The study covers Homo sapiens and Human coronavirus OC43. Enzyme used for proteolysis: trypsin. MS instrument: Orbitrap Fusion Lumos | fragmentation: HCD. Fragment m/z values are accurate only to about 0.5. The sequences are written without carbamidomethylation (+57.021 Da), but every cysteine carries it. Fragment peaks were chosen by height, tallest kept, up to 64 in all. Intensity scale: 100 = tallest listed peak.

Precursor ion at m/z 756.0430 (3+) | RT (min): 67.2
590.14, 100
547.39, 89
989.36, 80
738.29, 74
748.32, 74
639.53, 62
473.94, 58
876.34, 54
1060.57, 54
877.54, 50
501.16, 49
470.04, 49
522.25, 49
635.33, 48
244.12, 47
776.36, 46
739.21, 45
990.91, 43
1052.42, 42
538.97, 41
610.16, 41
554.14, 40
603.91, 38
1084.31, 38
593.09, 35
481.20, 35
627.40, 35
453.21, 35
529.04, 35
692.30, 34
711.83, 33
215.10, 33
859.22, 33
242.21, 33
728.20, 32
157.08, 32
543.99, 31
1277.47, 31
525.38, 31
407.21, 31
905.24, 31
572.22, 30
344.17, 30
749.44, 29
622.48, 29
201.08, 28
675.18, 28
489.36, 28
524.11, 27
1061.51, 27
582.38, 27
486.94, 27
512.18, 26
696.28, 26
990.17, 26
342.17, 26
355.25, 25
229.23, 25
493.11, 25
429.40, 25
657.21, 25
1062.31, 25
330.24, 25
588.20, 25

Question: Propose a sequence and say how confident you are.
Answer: {"VGDDCRQDM[Oxidation]LALQIIDLFK": "secure"}

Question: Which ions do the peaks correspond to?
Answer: b(9)(2+) = 547.39; y(8) = 989.36; y(6) = 748.32; b(11)(2+) = 639.53; b(8)(2+) = 473.94; y(7) = 876.34; y(9) or b(18)(2+) = 1060.57; y(4) = 522.25; y(5) = 635.33; a(3) = 244.12; b(10)(2+) = 603.91; y(18)(2+) = 1084.31; y(15)(3+) = 627.40; b(2) = 157.08; b(11) = 1277.47; y(3) = 407.21; y(6) iso1 = 749.44; a(6) = 675.18; b(12)(2+) = 696.28; y(8) iso1 = 990.17